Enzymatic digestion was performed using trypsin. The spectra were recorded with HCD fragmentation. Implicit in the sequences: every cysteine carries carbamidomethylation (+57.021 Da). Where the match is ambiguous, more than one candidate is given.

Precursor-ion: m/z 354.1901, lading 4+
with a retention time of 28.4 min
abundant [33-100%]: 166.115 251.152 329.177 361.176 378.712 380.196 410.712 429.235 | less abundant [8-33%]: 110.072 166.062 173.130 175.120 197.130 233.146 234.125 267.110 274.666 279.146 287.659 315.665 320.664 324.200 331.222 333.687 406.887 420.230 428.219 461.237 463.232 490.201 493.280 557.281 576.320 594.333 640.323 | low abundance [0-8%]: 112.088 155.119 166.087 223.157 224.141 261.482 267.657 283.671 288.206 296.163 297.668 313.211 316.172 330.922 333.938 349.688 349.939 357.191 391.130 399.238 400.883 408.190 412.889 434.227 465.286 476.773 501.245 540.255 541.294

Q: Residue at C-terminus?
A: Arginine, R.

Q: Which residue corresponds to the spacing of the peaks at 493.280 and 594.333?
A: Difference 101.053, in line with threonine (T) (residue mass 101.048).

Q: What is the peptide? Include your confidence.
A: LHELTVM[Oxidation]QDRR
Reliability: 99%
Could also be: none

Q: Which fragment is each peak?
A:
110.072,immonium H
112.088,immonium R-17
166.115,y2(2+)
175.120,y1
223.157,a2
251.152,b2
267.110,int HE
279.146,y4-17(2+)
287.659,y4(2+)
297.668,b5(2+)
313.211,y2-18
329.177,y5-64(2+)
331.222,y2
349.688,parent-18(4+)
349.939,parent-18(4+) 13C
361.176,y5(2+)
378.712,y6-64(2+)
380.196,b3
391.130,int M[Oxidation]QD
410.712,y6(2+)
429.235,y7-64(2+)
461.237,y7(2+)
465.286,a4
490.201,int VM[Oxidation]QD
493.280,b4
557.281,y4-17
576.320,b5-18
594.333,b5